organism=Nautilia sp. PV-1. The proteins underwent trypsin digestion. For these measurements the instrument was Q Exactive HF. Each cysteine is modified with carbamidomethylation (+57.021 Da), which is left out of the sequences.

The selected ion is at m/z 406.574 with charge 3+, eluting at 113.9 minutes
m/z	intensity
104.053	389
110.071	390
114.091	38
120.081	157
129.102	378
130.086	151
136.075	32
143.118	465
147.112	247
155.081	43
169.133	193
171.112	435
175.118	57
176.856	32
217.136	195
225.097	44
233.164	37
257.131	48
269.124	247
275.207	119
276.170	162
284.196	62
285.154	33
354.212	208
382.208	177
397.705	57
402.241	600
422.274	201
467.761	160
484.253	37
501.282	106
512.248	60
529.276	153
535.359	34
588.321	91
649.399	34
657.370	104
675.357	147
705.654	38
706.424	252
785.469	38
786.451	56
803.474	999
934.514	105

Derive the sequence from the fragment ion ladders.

The uncharged mass of the precursor at m/z 406.574 (3+) is 1216.700 Da.

y series, C-terminal residue first, counted from water plus a proton (19.018):
y1 147.112: +128.094 = K
y2 275.207: +128.095 = K
y3 422.274: +147.067 = F
y4 535.359: +113.085 = L/I
y5 649.399: +114.040 = N
y6 706.424: +57.025 = G
y7 803.474: +97.050 = P
y8 934.514: +131.040 = M
From the end of the y ladder to the whole peptide (MH+): 283.19 = residues left unassigned

b ladder, read from the N-terminal end, beginning with a proton (1.007):
b2 171.112: +170.105 = tentatively A + V, or G + L/I, order unknown
b3 284.196: +113.084 = L/I

So far the sequence reads <170.105>LMPGNLFKK, with masses in place of the unread parts. L is written for L/I.

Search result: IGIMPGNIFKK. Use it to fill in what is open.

IG accounts for the 170.105 gap (calc. 170.106).
Whole peptide: calculated 1216.700 Da, measured 1216.700.

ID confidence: confident, 99%
Annotation: imm. M at 104.053, imm. F at 120.081, y(1)-H2O at 129.102, y(1)-NH3 at 130.086, a(2) at 143.118, y(1) at 147.112, int PG at 155.081, b(2) at 171.112, int PGN at 269.124, y(2) at 275.207, int FK at 276.170, b(3) at 284.196, int GNI at 285.154, int PGNI at 382.208, y(7)²⁺ at 402.241, y(3) at 422.274, y(8)²⁺ at 467.761, int PGNIF at 529.276, y(4) at 535.359, y(5) at 649.399, int PGNIFK at 657.370, y(6) at 706.424, y(7)-NH3 at 786.451, y(7) at 803.474, y(8) at 934.514